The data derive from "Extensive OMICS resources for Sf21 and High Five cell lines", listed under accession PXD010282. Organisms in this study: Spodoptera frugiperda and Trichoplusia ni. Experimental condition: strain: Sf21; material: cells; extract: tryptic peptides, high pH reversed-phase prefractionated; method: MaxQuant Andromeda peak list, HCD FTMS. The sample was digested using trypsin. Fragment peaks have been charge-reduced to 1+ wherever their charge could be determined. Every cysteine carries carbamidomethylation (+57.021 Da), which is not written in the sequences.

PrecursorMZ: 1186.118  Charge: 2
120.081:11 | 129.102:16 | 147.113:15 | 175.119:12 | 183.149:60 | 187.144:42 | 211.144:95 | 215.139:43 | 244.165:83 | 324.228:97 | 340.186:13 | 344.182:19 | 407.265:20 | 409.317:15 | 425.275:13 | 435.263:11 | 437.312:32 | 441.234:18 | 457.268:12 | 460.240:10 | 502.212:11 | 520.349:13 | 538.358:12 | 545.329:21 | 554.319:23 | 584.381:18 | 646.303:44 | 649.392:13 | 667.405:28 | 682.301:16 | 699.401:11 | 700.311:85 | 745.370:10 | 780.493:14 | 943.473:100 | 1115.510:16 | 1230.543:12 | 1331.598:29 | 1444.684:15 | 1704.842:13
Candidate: TLEPIIIFLTDGDPTVGETDPK (99%)
Mods: none; Elemental formula: C107H171N23O37; Theoretical neutral mass: 2370.2206 Da; Share of listed intensity explained: 78%; Bond coverage: 16 of 21; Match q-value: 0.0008; Neutral mass: 2370.221 Da; Order not fixed by the main ion series: T1-L2, G12-D13, P14-T15, G17-E18, T19-D20
Annotated peaks:
120.081:11 (imm F) | 129.102:16 (y1-H2O) | 147.113:15 (y1) | 175.119:12 (?) | 183.149:60 (internal PI-CO) | 187.144:42 (a2) | 211.144:95 (internal PI) | 215.139:43 (b2) | 244.165:83 (y2) | 324.228:97 (internal PII) | 340.186:13 (internal LEP) | 344.182:19 (b3) | 407.265:20 (?) | 409.317:15 (?) | 425.275:13 (?) | 435.263:11 (?) | 437.312:32 (internal PIII) | 441.234:18 (b4) | 457.268:12 (?) | 460.240:10 (y4) | 502.212:11 (?) | 520.349:13 (?) | 538.358:12 (?) | 545.329:21 (?) | 554.319:23 (b5) | 584.381:18 (internal PIIIF) | 646.303:44 (y6) | 649.392:13 (b6-H2O) | 667.405:28 (b6) | 682.301:16 (?) | 699.401:11 (?) | 700.311:85 (?) | 745.370:10 (y7) | 780.493:14 (b7) | 943.473:100 (y9) | 1115.510:16 (y11) | 1230.543:12 (y12) | 1331.598:29 (y13) | 1444.684:15 (y14) | 1704.842:13 (y16)